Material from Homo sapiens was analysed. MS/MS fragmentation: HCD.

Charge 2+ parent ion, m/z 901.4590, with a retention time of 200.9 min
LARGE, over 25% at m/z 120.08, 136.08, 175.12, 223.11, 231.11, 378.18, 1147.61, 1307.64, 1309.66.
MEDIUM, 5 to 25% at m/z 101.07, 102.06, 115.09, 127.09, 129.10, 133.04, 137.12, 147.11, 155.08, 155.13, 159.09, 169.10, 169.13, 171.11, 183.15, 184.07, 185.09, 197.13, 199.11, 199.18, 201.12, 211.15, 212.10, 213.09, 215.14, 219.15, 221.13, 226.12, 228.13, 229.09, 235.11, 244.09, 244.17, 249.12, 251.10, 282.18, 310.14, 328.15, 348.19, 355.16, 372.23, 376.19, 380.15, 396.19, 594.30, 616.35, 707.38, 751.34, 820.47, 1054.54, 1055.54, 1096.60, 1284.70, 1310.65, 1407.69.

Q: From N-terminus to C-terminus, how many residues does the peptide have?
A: Number of residues: 15.

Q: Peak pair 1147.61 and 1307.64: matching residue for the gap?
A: The gap equals 160.03 and corresponds to cysteine (C) with carbamidomethylation, which has a residue mass of 160.03.

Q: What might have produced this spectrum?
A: FTFVC[Carbamidomethyl]PTEIIAFSNR (very strong, 99%)

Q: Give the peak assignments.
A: {"102.06": "E immonium", "120.08": "F immonium", "133.04": "C(cam) immonium", "171.11": "internal-PT-CO", "175.12": "y(1)", "199.11": "internal-PT", "221.13": "a(2)", "231.11": "b(2)-H2O", "235.11": "internal-FS", "249.12": "b(2)", "310.14": "internal-PTE-H2O", "328.15": "internal-PTE", "348.19": "internal-TFV", "376.19": "y(3)", "378.18": "b(3)-H2O", "396.19": "b(3)", "594.30": "y(5)", "707.38": "y(6)", "820.47": "y(7)", "1147.61": "y(10)", "1307.64": "y(11)"}